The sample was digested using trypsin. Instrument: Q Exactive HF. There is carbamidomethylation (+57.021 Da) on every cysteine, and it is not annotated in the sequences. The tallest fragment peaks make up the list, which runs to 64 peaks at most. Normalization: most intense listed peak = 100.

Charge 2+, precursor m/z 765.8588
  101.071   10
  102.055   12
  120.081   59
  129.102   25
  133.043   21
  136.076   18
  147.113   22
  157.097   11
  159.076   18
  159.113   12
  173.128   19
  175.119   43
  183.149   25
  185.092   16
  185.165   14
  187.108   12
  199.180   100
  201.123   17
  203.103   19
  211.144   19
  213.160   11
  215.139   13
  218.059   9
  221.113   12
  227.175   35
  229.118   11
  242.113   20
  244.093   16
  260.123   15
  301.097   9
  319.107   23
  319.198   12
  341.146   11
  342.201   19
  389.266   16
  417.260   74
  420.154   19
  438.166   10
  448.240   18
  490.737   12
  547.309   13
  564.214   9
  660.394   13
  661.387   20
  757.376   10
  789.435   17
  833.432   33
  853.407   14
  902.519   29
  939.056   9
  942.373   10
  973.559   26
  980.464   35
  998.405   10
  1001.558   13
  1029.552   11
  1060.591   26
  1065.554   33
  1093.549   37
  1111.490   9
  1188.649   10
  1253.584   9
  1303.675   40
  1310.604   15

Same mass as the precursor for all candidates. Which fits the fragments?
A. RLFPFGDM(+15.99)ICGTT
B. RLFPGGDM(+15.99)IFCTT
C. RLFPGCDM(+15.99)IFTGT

Best fit: A

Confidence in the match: confident
Interpreted peaks: [(221.113, "y2 +TT"), (438.166, "y4 +CG"), (417.260, "b3 +RLF"), (661.387, "b5 +PF"), (833.432, "b7 +GD"), (980.464, "b8 +M(+15.99)"), (490.737, "b8++"), (1093.549, "b9 +I"), (1253.584, "b10 +C"), (1310.604, "b11 +G"), (102.055, "y1-H2O"), (203.103, "y2-H2O"), (260.123, "y3-H2O"), (420.154, "y4-H2O"), (1029.552, "b9-CH4SO"), (389.266, "a3"), (1065.554, "a9"), (301.097, "internal CGT-H2O"), (319.107, "internal CGT"), (564.214, "internal PFGDM(+15.99)"), (120.081, "imm F"), (133.043, "imm C(cam)")]